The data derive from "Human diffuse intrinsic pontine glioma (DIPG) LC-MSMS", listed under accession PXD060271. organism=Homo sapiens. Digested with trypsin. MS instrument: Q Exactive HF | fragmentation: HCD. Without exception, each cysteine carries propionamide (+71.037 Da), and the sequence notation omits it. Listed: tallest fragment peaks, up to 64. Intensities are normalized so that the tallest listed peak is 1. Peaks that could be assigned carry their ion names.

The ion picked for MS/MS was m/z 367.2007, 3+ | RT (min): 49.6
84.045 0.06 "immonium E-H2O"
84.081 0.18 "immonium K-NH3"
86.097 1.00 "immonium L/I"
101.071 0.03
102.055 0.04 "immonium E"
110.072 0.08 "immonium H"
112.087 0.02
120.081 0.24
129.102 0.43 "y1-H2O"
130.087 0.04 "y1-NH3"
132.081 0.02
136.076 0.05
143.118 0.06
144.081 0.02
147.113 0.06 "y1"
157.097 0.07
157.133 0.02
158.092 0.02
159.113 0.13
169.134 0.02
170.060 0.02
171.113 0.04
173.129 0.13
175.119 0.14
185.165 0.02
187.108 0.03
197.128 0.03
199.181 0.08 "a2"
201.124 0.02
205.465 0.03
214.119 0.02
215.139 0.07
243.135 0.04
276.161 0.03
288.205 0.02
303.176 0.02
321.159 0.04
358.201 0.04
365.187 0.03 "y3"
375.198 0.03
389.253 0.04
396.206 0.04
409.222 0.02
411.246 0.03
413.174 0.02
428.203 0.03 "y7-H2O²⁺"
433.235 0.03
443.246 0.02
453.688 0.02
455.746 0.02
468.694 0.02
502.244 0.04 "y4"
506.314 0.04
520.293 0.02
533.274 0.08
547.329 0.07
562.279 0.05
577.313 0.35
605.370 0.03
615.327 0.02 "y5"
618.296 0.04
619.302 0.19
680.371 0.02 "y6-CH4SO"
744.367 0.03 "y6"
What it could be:
  LLEEIHAM(ox)K [99%]
Mods: oxidation on M8 | Elemental formula: C48H82N12O15S | Theoretical neutral mass: 1098.5743 Da | Precursor error: +5.4 ppm | Intensity explained: 45% | Backbone bonds with an ion: 5 of 8 | From protein: Serum response factor-binding protein 1 (SRFBP1, Q8NEF9) | Taxon: Homo sapiens | Precursor neutral mass: 1098.580 Da